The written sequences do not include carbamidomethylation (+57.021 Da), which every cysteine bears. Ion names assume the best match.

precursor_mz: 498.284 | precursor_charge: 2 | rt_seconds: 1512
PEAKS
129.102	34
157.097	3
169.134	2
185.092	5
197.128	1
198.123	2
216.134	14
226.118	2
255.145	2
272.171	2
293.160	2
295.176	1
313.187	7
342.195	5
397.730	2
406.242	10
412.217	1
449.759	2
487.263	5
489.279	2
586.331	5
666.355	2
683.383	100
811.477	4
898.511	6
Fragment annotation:
  272.171 y2+ +PR
  487.263 y4+ +SQ
  586.331 y5+ +V
  683.383 y6+ +P
  342.195 y6++
  811.477 y7+ +K
  406.242 y7++
  898.511 y8+ +S
  449.759 y8++
  185.092 b2+ +PS
  313.187 b3+ +K
  255.145 y2-NH3+
  666.355 y6-NH3+
  397.730 y7-NH3++
  295.176 b3-H2O+
  157.097 a2+
  489.279 prec-H2O++
  169.134 PV-CO internal
  197.128 PV internal
  198.123 QP-CO internal
  216.134 SK internal
  226.118 QP internal
  412.217 PVSQ internal
Peptide: PSKPVSQPR
ID confidence: 0.99
Modifications: none; Cleavages seen: 6 of 8; Organism: Homo sapiens; Measured neutral mass: 994.553 Da

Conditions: Source organism: Homo sapiens. Fragmentation = HCD.